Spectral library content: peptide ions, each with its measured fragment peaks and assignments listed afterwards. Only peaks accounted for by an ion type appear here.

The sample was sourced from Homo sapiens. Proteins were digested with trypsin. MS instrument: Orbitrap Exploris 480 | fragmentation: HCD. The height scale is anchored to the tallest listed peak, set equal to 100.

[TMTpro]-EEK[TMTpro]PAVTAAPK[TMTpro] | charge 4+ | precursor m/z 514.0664
141.102: 6 <int. PA-CO>
145.097: 3 <int. TA-CO>
155.081: 2 <int. TA-H2O>
169.097: 10 <int. PA>
173.091: 5 <int. TA>
183.112: 3 <int. VT-H2O>
201.123: 2 <int. VT>
268.165: 2 <int. PAV>
274.689: 38 <y2²⁺>
305.214: 8 <tag ion>
434.256: 5 <b1>
451.319: 29 <y1>
489.298: 6 <b3-H2O²⁺>
498.303: 100 <b3²⁺>
546.830: 2 <b4²⁺>
548.371: 69 <y2>
563.298: 5 <b2>
573.344: 2 <b5-H2O²⁺>
582.348: 51 <b5²⁺>
619.408: 6 <y3>
631.882: 19 <b6²⁺>
673.400: 22 <b7-H2O²⁺>
682.406: 12 <b7²⁺>
690.446: 2 <y4>
708.918: 3 <b8-H2O²⁺>
717.924: 8 <b8²⁺>
753.440: 2 <b9²⁺>
753.944: 2 <b9²⁺ iso1>
ID confidence: 0.99

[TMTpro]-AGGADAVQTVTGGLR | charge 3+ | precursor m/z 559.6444
158.092: 6 <y1-NH3>
173.128: 5 <int. TV-CO>
175.119: 23 <y1>
186.087: 3 <int. GGA>
187.071: 5 <int. AD>
201.123: 3 <int. TV>
212.103: 9 <int. QT-H2O>
216.098: 3 <int. TGG>
228.134: 4 <int. VQ>
230.113: 4 <int. QT>
301.114: 2 <int. GGAD>
305.214: 7 <tag ion>
311.171: 3 <int. VQT-H2O>
328.198: 3 <y3-NH3>
329.181: 3 <int. VQT>
345.224: 3 <y3>
376.251: 12 <b1>
385.219: 4 <y4-NH3>
402.245: 17 <y4>
407.232: 6 <y8-H2O²⁺>
433.272: 6 <b2>
486.265: 3 <y5-NH3>
490.293: 19 <b3>
503.293: 34 <y5>
533.335: 2 <a4>
561.330: 19 <b4>
602.361: 23 <y6>
676.357: 100 <b5>
685.398: 3 <y7-H2O>
703.408: 42 <y7>
719.399: 6 <a6>
747.394: 86 <b6>
813.456: 14 <y8-H2O>
814.443: 15 <y8-NH3>
818.467: 4 <a7>
831.466: 41 <y8>
846.462: 20 <b7>
930.535: 5 <y9>
ID confidence: 0.99